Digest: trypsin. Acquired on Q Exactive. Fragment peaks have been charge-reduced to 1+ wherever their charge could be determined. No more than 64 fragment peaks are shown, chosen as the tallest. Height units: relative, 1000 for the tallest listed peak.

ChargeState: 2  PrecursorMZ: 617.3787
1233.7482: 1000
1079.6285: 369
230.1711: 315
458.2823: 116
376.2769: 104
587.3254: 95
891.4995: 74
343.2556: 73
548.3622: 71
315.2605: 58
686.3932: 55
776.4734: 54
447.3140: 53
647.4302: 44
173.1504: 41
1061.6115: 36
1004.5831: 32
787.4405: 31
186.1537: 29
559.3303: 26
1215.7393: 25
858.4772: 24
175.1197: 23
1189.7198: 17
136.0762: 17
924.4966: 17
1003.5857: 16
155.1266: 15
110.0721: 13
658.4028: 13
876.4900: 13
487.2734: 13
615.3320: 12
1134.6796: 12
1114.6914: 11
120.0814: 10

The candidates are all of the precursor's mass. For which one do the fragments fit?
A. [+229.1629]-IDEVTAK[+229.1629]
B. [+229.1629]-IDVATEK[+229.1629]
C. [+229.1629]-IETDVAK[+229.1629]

A, that is, [+229.1629]-IDEVTAK[+229.1629]. In terms of matched b and y ions, the counts are 12 for A, 6 for B and 6 for C.

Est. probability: 99%
Fragment matches:
- cleaved tag, 230.1711
- a1, 315.2605
- b1, 343.2556
- y1, 376.2769
- y2, 447.3140
- b2, 458.2823
- y3, 548.3622
- a3, 559.3303
- b3, 587.3254
- y4, 647.4302
- a4, 658.4028
- b4, 686.3932
- y5, 776.4734
- b5, 787.4405
- b6, 858.4772
- y6, 891.4995
- parent, 1233.7482